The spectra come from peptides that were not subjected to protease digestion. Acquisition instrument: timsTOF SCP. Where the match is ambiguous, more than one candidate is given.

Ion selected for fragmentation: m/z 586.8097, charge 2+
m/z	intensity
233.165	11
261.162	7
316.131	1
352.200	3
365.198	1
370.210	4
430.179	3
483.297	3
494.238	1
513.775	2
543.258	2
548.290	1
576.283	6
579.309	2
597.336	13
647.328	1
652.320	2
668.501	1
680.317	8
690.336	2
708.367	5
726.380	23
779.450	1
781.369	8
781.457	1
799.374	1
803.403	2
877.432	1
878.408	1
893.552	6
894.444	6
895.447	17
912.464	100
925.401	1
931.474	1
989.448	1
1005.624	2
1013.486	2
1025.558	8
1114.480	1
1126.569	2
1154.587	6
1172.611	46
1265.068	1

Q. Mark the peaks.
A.
- y3, 370.210
- y4, 483.297
- y5, 597.336
- y6, 726.380
- y7, 912.464
- y8, 1025.558
- b2, 261.162
- b4, 576.283
- b5, 690.336
- b6, 803.403
- y3-H2O, 352.200
- y6-H2O, 708.367
- y7-H2O, 894.444
- y7-NH3, 895.447
- a2, 233.165
- a4, 548.290
- precursor, 1172.611
- int(WE), 316.131
- int(NIH), 365.198
- int(WEN), 430.179
- int(ENIH), 494.238
- int(IWEN), 543.258

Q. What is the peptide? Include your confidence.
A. FIWENIHTL (very strong, 99%)

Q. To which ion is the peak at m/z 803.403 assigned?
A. The peak at m/z 803.403 is b6: the first 6 residues (FIWENI), charge 1+.

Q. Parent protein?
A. Dystonin (DST, Q03001), residues 6137 to 6145.

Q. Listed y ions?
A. y3, y4, y5, y6, y7 and y8.